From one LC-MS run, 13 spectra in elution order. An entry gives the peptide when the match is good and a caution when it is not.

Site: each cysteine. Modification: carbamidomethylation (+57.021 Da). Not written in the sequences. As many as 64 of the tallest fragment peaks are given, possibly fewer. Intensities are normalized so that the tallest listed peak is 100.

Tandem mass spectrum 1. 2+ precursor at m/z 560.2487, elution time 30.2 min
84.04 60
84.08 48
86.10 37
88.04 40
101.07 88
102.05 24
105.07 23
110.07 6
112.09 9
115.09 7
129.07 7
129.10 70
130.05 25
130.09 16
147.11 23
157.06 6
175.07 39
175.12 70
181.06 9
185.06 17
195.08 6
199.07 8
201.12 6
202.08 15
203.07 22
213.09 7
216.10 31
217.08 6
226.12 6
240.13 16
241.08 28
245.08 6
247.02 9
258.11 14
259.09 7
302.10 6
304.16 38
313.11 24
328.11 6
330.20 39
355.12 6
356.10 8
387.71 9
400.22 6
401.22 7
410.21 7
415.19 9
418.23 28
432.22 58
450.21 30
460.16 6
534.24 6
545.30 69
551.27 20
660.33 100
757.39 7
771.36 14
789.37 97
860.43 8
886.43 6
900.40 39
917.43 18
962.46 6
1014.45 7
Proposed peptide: DSQEDLQER
Conf.: 99%
Competing matches: none found
Fragment annotation:
- immonium E-H2O, 84.04
- immonium L/I, 86.10
- a1, 88.04
- immonium Q, 101.07
- immonium E, 102.05
- immonium R-NH3, 112.09
- a2, 175.07
- y1, 175.12
- b2-H2O, 185.06
- b2, 203.07
- SQ internal, 216.10
- ED-CO internal, 217.08
- ED internal, 245.08
- QE internal, 258.11
- y2, 304.16
- b3-H2O, 313.11
- y3-NH3, 415.19
- y3, 432.22
- y7-H2O++, 450.21
- b4, 460.16
- y4, 545.30
- y5, 660.33
- y6-H2O, 771.36
- y6, 789.37
- y7-NH3, 900.40
- y7, 917.43

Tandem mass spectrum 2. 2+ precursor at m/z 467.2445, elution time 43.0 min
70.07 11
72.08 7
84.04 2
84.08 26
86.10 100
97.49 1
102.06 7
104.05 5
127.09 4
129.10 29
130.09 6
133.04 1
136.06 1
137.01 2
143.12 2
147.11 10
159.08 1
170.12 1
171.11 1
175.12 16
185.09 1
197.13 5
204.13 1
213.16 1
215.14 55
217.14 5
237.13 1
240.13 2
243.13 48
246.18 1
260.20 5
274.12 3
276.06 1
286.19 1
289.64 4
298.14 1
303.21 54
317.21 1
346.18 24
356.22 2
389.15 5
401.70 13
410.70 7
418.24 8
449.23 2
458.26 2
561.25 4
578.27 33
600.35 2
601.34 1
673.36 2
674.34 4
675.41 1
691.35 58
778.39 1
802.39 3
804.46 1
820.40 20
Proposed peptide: LELCDKR
Conf.: 99%
Competing matches: none found
Fragment annotation:
- immonium E-H2O, 84.04
- immonium K-NH3, 84.08
- immonium L/I, 86.10
- immonium E, 102.06
- immonium C(cam), 133.04
- y1, 175.12
- a2, 215.14
- b2, 243.13
- LC internal, 274.12
- CD internal, 276.06
- y2-NH3, 286.19
- y4++, 289.64
- y2, 303.21
- y5++, 346.18
- b3, 356.22
- LCD internal, 389.15
- y6-H2O++, 401.70
- y6++, 410.70
- y3, 418.24
- y4, 578.27
- y5, 691.35
- y6-H2O, 802.39
- y6, 820.40

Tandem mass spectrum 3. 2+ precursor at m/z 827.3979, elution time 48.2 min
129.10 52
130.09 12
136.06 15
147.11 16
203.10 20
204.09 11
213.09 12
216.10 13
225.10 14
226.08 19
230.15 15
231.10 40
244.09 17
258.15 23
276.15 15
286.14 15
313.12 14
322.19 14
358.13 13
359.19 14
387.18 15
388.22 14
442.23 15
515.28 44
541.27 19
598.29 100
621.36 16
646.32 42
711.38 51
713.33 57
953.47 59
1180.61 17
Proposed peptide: TENENLNQIGHQEK
Conf.: 99%
Competing matches: none found
Fragment annotation:
- y1-H2O, 129.10
- y1-NH3, 130.09
- y1, 147.11
- a2, 203.10
- b2-H2O, 213.09
- EN-CO internal, 216.10
- EN-H2O internal, 226.08
- b2, 231.10
- EN internal, 244.09
- y2-H2O, 258.15
- y2, 276.15
- y3-NH3, 387.18
- y4, 541.27
- y5, 598.29
- y11-H2O++, 646.32
- y6, 711.38
- y8, 953.47
- y10, 1180.61

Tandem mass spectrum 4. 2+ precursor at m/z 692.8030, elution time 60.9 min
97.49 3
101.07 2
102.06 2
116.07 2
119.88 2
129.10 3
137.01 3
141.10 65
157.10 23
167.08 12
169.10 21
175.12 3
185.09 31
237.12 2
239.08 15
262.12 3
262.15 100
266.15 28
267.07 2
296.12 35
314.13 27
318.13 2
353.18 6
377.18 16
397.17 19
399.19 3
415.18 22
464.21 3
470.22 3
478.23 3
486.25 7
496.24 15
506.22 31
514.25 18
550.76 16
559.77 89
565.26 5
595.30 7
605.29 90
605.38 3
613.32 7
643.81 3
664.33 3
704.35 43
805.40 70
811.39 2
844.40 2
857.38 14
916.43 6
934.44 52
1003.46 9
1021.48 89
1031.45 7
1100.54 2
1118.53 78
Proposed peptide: S(ph)VPSETVVEDSR
Conf.: 99%
Competing matches: none found
Fragment annotation:
- immonium E, 102.06
- PS-CO internal, 157.10
- PS-H2O internal, 167.08
- b2-H3PO4, 169.10
- y1, 175.12
- PS internal, 185.09
- a2, 239.08
- y2, 262.15
- b3-H3PO4, 266.15
- b2, 267.07
- PSE-H2O internal, 296.12
- PSE internal, 314.13
- SET internal, 318.13
- b4-H3PO4, 353.18
- y3, 377.18
- PSET internal, 415.18
- y4, 506.22
- PSETV internal, 514.25
- y10-H2O++, 550.76
- y10++, 559.77
- y5, 605.29
- PSETVV internal, 613.32
- precursor-H3PO4++, 643.81
- y6, 704.35
- y7, 805.40
- y8-H2O, 916.43
- y8, 934.44
- y9-H2O, 1003.46
- y9, 1021.48
- y10, 1118.53

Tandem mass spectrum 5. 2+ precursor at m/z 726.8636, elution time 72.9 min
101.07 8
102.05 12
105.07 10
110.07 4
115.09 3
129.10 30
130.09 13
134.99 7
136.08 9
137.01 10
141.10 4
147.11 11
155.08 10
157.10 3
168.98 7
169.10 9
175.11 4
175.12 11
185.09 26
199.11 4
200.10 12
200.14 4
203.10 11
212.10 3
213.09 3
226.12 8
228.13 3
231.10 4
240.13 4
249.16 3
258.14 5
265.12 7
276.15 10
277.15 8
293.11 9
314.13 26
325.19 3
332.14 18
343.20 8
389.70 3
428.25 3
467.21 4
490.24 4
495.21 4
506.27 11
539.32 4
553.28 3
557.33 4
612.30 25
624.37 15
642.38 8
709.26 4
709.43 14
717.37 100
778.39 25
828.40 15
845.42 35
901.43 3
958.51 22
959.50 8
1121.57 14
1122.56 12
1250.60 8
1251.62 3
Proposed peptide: TTEYLQPNPAYR
Conf.: 90%
Competing matches: none found
Fragment annotation:
- immonium Q, 101.07
- immonium E, 102.05
- immonium Y, 136.08
- PA-CO internal, 141.10
- PA internal, 169.10
- a2, 175.11
- y1, 175.12
- b2-H2O, 185.09
- b2, 203.10
- PN internal, 212.10
- TE-H2O internal, 213.09
- QP internal, 226.12
- TE internal, 231.10
- YL-CO internal, 249.16
- EY-CO internal, 265.12
- YL internal, 277.15
- EY internal, 293.11
- b3-H2O, 314.13
- b3, 332.14
- a4, 467.21
- b4, 495.21
- y4, 506.27
- y6, 717.37
- y7-NH3, 828.40
- y7, 845.42
- y8, 958.51
- y9, 1121.57

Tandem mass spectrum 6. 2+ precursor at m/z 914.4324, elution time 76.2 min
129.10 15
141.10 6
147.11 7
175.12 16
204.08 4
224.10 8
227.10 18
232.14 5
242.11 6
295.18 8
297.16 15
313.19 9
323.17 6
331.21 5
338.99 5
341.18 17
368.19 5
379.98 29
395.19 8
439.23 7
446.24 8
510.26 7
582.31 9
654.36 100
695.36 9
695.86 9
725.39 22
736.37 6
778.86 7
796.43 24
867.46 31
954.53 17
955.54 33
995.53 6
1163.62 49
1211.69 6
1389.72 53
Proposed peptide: ATS(ph)VPEPAQAAAPPEVGR
Conf.: 55%
Competing matches: AT(ph)SVPEPAQAAAPPEVGR (45%)
Fragment annotation (top candidate):
- y1, 175.12
- PE internal, 227.10
- y2, 232.14
- b3-H3PO4, 242.11
- PAQ internal, 297.16
- y3, 331.21
- b4-H3PO4, 341.18
- PAQA internal, 368.19
- PEPA internal, 395.19
- PAQAA internal, 439.23
- PAQAAA internal, 510.26
- y12++, 582.31
- y6, 654.36
- y14++, 695.36
- y14++ iso1, 695.86
- y7, 725.39
- y15-NH3++, 736.37
- y8, 796.43
- y9, 867.46
- y10, 995.53
- y12, 1163.62
- y14, 1389.72

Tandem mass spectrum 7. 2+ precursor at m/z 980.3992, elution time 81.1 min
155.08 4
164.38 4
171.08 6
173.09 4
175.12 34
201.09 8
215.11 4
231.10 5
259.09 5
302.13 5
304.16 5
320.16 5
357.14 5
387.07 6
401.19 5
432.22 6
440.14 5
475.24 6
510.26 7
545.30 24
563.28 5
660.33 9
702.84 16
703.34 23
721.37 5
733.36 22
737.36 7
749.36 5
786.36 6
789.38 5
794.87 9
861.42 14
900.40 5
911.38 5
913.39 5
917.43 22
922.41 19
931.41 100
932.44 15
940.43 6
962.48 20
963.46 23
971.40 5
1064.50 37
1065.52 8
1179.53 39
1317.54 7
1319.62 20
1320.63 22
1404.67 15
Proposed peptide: GTDDS(ph)PKDFQEDLQER
Conf.: 99%
Competing matches: none found
Fragment annotation:
- y1, 175.12
- y2, 304.16
- y3, 432.22
- b8-NH3++, 440.14
- y4, 545.30
- y5, 660.33
- y11++, 702.84
- y11++ iso1, 703.34
- y12-H3PO4++, 737.36
- y6, 789.38
- y13-H3PO4++, 794.87
- y7-NH3, 900.40
- y7, 917.43
- precursor-H3PO4++, 931.41
- precursor-H2O++, 971.40
- y8, 1064.50
- y9, 1179.53
- b12-H3PO4, 1317.54
- y11, 1404.67

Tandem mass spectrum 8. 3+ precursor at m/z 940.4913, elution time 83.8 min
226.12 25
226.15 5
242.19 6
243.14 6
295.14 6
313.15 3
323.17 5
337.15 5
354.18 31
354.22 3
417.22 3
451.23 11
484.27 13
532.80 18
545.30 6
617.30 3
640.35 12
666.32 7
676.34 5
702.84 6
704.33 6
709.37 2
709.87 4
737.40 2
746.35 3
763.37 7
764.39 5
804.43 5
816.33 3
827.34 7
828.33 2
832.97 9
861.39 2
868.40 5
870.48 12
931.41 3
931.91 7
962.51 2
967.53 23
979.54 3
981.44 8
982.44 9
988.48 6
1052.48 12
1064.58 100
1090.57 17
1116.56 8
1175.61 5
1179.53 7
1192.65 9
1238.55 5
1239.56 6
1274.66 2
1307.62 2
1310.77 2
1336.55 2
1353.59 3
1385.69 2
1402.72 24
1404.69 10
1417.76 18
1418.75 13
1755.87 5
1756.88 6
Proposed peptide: (ac)-MLKPQPPQQPSQPQQPPPTQQAVAR
Conf.: 90%
Competing matches: none found
Fragment annotation:
- PQ internal, 226.12
- KP internal, 226.15
- LK internal, 242.19
- QPS-H2O internal, 295.14
- QPS internal, 313.15
- PQP internal, 323.17
- PQQ internal, 354.18
- KPQ internal, 354.22
- QPPQ internal, 451.23
- y9++, 484.27
- y10++, 532.80
- b5, 640.35
- PQQPSQ internal, 666.32
- PQPPQQ internal, 676.34
- y13++, 709.37
- b6, 737.40
- y14-H2O++, 764.39
- y8, 870.48
- b8, 962.51
- y9, 967.53
- y10, 1064.58
- b9, 1090.57
- y11-NH3, 1175.61
- y11, 1192.65
- b11, 1274.66
- b12-NH3, 1385.69
- b12, 1402.72
- y13, 1417.76
- b15, 1755.87
- b15 iso1, 1756.88

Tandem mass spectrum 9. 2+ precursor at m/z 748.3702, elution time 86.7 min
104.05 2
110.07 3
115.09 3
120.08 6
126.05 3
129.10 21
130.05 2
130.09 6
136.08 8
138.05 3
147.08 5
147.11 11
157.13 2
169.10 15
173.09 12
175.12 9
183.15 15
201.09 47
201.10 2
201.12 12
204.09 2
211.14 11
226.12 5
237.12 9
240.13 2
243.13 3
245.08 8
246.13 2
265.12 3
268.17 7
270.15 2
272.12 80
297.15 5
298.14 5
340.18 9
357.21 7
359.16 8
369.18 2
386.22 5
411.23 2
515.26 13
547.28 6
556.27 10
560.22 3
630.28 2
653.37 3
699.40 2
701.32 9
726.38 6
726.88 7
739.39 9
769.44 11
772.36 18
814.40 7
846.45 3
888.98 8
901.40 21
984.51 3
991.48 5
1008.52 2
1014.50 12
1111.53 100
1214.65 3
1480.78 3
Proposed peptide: AEALPLEAADEGGPR
Conf.: 99%
Competing matches: none found
Fragment annotation:
- a2, 173.09
- y1, 175.12
- LP-CO internal, 183.15
- b2, 201.09
- LP internal, 211.14
- LE internal, 243.13
- DE internal, 245.08
- b3, 272.12
- PLE internal, 340.18
- y4, 386.22
- EALP internal, 411.23
- y5, 515.26
- y11++, 556.27
- y6, 630.28
- y7, 701.32
- y8, 772.36
- y9, 901.40
- y11, 1111.53

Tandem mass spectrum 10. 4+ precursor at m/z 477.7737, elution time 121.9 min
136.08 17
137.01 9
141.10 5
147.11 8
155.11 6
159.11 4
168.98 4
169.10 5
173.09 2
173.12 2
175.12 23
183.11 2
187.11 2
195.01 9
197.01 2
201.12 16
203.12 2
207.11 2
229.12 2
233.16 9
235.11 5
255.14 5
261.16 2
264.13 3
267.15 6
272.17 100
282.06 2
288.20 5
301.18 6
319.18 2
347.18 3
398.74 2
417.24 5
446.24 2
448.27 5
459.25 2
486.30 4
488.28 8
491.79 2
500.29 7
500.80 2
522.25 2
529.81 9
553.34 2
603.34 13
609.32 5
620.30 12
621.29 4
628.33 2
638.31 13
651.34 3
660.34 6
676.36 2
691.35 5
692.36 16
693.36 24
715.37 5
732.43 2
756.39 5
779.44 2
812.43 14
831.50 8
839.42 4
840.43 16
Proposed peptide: KKIQFSVPAPPSQLDPR
Conf.: 99%
Competing matches: none found
Fragment annotation:
- y1, 175.12
- y2-NH3, 255.14
- y2, 272.17
- y8-H2O++, 446.24
- b9-NH3++, 491.79
- b9++, 500.29
- y5, 628.33
- PPSQLD internal, 638.31
- y6, 715.37
- b6, 732.43
- y7, 812.43
- b7, 831.50

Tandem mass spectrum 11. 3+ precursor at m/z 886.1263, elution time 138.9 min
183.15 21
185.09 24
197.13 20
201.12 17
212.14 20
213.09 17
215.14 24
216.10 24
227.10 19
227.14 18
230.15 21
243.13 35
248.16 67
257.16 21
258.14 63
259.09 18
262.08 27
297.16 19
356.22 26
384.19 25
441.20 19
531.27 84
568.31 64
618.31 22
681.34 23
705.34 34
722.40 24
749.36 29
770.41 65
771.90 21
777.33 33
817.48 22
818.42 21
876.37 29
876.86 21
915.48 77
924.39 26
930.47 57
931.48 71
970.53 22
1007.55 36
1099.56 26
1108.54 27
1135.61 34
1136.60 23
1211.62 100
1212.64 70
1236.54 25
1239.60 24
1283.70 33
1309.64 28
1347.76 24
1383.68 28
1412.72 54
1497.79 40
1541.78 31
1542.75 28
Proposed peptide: ELLVSQHTVQLVGGLS(ph)PLSSPADTK
Conf.: 90%
Competing matches: none found
Fragment annotation:
- a2, 215.14
- y2-H2O, 230.15
- b2, 243.13
- y2, 248.16
- b3, 356.22
- y5, 531.27
- b10++, 568.31
- y6, 618.31
- y7, 705.34
- b14-H2O++, 722.40
- y8, 818.42
- y9, 915.48
- b9, 1007.55
- b10, 1135.61
- y13-H3PO4, 1211.62
- b12, 1347.76

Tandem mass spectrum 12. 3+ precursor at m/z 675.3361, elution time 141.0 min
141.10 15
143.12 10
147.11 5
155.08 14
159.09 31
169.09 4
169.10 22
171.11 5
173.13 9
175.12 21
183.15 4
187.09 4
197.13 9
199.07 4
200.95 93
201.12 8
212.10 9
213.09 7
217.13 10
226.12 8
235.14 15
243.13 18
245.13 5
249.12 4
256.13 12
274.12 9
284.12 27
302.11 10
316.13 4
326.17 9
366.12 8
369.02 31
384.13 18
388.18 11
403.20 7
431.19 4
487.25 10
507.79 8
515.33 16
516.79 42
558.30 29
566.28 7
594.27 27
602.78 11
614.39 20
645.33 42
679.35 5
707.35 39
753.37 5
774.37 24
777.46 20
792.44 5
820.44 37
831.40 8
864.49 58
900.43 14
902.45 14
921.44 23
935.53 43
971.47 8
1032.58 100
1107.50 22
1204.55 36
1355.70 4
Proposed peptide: HMDPLLLPGEFESPSQAR
Conf.: 99%
Competing matches: none found
Fragment annotation:
- y1, 175.12
- PGE internal, 284.12
- DPL internal, 326.17
- b3-H2O, 366.12
- b3, 384.13
- PGEF internal, 431.19
- y5, 558.30
- a5, 566.28
- b5, 594.27
- y11++, 602.78
- y6, 645.33
- b6, 707.35
- y7, 774.37
- a7, 792.44
- b7, 820.44
- y8, 921.44
- y10, 1107.50
- y11, 1204.55
Probable co-eluting peptide: GLFPASYVQVIR/2 at m/z 675.38, with b2 171.11, y4 515.33, y5 614.39, y6 777.46, y7 864.49, y8 935.53, y9 1032.58

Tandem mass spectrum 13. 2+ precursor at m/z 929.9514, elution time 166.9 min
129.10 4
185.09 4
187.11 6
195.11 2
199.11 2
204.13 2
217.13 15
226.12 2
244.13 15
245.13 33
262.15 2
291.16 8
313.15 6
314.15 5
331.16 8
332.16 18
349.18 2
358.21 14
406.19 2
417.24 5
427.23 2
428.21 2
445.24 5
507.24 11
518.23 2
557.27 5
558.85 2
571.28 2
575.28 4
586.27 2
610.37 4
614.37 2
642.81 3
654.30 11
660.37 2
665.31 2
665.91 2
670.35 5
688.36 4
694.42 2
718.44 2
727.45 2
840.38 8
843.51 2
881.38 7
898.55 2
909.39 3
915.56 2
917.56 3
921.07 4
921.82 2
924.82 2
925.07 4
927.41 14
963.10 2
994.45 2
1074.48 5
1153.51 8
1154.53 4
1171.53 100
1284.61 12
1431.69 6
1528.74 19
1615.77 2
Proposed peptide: SGVSPFLPFSWFTDSGK
Conf.: 99%
Competing matches: none found
Fragment annotation:
- y1-H2O, 129.10
- SP internal, 185.09
- y2-NH3, 187.11
- y2, 204.13
- PF-CO internal, 217.13
- b3-H2O, 226.12
- b3, 244.13
- PF internal, 245.13
- y3, 291.16
- b4-H2O, 313.15
- SPF-H2O internal, 314.15
- b4, 331.16
- SPF internal, 332.16
- PFL internal, 358.21
- y4, 406.19
- b5, 428.21
- SPFL internal, 445.24
- y5, 507.24
- PFSW internal, 518.23
- b6-H2O, 557.27
- b6, 575.28
- y10++, 586.27
- y11++, 642.81
- y6, 654.30
- a7, 660.37
- PFSWF internal, 665.31
- b7-H2O, 670.35
- b7, 688.36
- y7, 840.38
- y8-H2O, 909.39
- y8, 927.41
- y9, 1074.48
- y10-H2O, 1153.51
- y10, 1171.53
- y11, 1284.61
- y12, 1431.69
- y13, 1528.74
- y14, 1615.77

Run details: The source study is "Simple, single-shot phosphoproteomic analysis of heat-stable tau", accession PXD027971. Species listed for the study: Macaca mulatta and Rattus norvegicus. Conditions of this sample: material: dorsolateral prefrontal cortex; time: 25.3 years of age; age group: aged; extract: heat-stable fraction, total lysate (unenriched). The protein sample was treated with trypsin for digestion. Instrument | Q Exactive.